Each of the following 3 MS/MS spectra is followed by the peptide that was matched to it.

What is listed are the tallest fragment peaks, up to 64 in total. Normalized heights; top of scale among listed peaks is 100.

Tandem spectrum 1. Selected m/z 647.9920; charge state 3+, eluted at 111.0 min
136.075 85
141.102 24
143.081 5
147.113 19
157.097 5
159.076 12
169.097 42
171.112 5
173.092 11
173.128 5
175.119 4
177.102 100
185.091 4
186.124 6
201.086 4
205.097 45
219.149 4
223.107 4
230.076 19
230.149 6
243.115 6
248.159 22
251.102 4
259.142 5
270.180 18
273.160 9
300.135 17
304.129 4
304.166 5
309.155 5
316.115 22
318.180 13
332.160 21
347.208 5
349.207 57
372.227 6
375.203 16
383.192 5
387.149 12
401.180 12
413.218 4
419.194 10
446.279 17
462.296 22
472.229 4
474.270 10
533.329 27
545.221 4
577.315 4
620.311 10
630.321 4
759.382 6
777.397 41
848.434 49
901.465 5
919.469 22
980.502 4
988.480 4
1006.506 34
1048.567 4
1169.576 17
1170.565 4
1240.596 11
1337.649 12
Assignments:
- y1 +K, 147.113
- y2 +T, 248.159
- y3 +T, 349.207
- y4 +L, 462.296
- y5 +A, 533.329
- y7 +ED, 777.397
- y8 +A, 848.434
- y9 +A, 919.469
- y10 +S, 1006.506
- y11 +Y, 1169.576
- y12 +A, 1240.596
- y13 +P, 1337.649
- b2 +GF, 205.097
- b3 +L, 318.180
- b4 +G, 375.203
- b5 +V, 474.270
- y2-H2O, 230.149
- y7-H2O, 759.382
- y9-H2O, 901.465
- a2, 177.102
- a4, 347.208
- int(PA-CO), 141.102
- int(AA), 143.081
- int(GV), 157.097
- int(SA), 159.076
- int(PA), 169.097
- int(LG), 171.112
- int(AE-CO), 173.092
- int(AE), 201.086
- int(YS-CO), 223.107
- int(YS), 251.102
- int(LGV), 270.180
- int(MPA), 300.135
- int(AED), 316.115
- int(PAY), 332.160
- int(AAED), 387.149
- int(PAYS), 419.194
- imm Y, 136.075
Top candidate: GFLGVMPAYSAAEDALTTK
ID confidence: 99%
Next best: nothing close
Mods: none

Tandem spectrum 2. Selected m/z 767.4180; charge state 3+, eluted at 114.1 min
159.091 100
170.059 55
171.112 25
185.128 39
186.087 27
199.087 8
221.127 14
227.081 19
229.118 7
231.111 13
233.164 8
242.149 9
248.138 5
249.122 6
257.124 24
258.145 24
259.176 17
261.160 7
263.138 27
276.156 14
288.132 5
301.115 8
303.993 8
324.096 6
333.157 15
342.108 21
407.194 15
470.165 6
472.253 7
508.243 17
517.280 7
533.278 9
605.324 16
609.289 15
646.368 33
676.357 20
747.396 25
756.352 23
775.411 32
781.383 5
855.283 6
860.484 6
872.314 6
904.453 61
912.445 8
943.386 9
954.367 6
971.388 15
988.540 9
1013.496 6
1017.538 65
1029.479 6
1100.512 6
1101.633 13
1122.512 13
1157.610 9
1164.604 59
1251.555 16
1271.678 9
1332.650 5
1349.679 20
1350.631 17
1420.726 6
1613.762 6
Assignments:
- y6, 605.324
- y7 +A, 676.357
- y8 +A, 747.396
- y9 +I, 860.484
- y10 +Q, 988.540
- y11 +I, 1101.633
- b2 +VA, 171.112
Top candidate: VAFTGSTEVGHLIQIAAGSSNLK
ID confidence: 90%
Next best: nothing close
Mods: none
Another precursor seems to contribute: LAGQFLEELRNPF (2+, m/z 767.40): b2 185.128, b3 242.149, y2 263.138, b5 517.280, y4 533.278, y5 646.368, y6 775.411, y7 904.453, y8 1017.538, y9 1164.604, b11 1271.678, y11 1349.679, y12 1420.726

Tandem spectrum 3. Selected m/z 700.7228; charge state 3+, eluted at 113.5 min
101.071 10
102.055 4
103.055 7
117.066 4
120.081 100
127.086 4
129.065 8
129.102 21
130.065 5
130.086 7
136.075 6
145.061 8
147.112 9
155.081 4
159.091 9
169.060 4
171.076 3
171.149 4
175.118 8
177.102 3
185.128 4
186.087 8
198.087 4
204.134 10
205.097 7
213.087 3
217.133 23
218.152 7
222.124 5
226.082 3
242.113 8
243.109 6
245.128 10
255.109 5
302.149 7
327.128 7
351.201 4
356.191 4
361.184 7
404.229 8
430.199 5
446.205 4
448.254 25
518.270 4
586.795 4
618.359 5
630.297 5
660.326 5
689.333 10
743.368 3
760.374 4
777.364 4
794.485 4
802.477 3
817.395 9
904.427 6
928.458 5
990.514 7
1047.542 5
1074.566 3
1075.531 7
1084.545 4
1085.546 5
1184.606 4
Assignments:
- y1 +K, 147.112
- y2 +G, 204.134
- y3 +F, 351.201
- y4 +P, 448.254
- y6 +GL, 618.359
- y1-H2O, 129.102
- y1-NH3, 130.086
- int(PFG), 302.149
- imm E, 102.055
- imm F, 120.081
Top candidate: KIPSDVTEAEVISLGLPFGK
ID confidence: 90%
Next best: nothing close
Mods: none

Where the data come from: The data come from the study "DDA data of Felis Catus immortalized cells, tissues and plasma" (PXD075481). The sample analysed here came from Felis catus. The sample: material: brain tissue; health: healthy. Peptides were generated by digestion with trypsin. Instrument = Q Exactive HF; fragmentation = HCD.